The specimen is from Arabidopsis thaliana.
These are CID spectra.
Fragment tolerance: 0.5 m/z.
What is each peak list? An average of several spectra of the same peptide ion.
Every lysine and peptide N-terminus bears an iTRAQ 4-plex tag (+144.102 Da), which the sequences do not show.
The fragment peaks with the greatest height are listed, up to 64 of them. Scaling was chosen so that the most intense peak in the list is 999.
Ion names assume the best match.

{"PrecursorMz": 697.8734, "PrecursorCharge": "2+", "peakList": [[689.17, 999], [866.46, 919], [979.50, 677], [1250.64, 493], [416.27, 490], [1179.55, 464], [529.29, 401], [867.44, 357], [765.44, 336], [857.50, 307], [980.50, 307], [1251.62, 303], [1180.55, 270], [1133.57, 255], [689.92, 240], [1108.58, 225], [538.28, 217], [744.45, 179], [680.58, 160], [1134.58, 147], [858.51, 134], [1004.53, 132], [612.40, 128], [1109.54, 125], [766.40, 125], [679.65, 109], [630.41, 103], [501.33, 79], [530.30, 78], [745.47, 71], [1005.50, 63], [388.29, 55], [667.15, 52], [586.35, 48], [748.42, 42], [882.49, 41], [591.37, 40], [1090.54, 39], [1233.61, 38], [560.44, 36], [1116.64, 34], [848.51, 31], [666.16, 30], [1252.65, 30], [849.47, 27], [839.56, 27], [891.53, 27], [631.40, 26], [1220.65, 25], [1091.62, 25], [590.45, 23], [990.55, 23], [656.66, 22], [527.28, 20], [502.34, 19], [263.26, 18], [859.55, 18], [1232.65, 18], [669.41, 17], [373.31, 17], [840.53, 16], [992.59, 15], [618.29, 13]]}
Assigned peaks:
* 689.17 = precursor-H2O++
* 866.46 = y(7)
* 979.50 = y(8)
* 416.27 = b(3)
* 1179.55 = y(10)
* 529.29 = b(4)
* 867.44 = y(7) iso1
* 765.44 = y(6)
* 857.50 = b(7)
* 980.50 = y(8) iso1
* 1180.55 = y(10) iso1
* 1133.57 = b(9)
* 1108.58 = y(9)
* 538.28 = y(4)
* 744.45 = b(6)
* 1134.58 = b(9) iso1
* 858.51 = b(7) iso1
* 1004.53 = b(8)
* 612.40 = b(5)-H2O
* 1109.54 = y(9) iso1
* 766.40 = y(6) iso1
* 630.41 = b(5)
* 501.33 = a(4)
* 530.30 = b(4) iso1
* 745.47 = b(6) iso1
* 1005.50 = b(8) iso1
* 388.29 = a(3)
* 748.42 = y(6)-NH3
* 1090.54 = y(9)-H2O
* 1116.64 = b(9)-NH3
* 848.51 = y(7)-H2O
* 839.56 = b(7)-H2O
* 631.40 = b(5) iso1
* 1220.65 = b(10)
* 590.45 = y(10)++
Best match: AAELTNLFESR (confidence 99%)
Modified residues: only the fixed ones
Bonds covered: 10 of 10
From protein: ATP synthase subunit alpha, mitochondrial (ATPA, P92549)
Position in protein: 7-17
Organism: Arabidopsis thaliana
Order taken from the database: none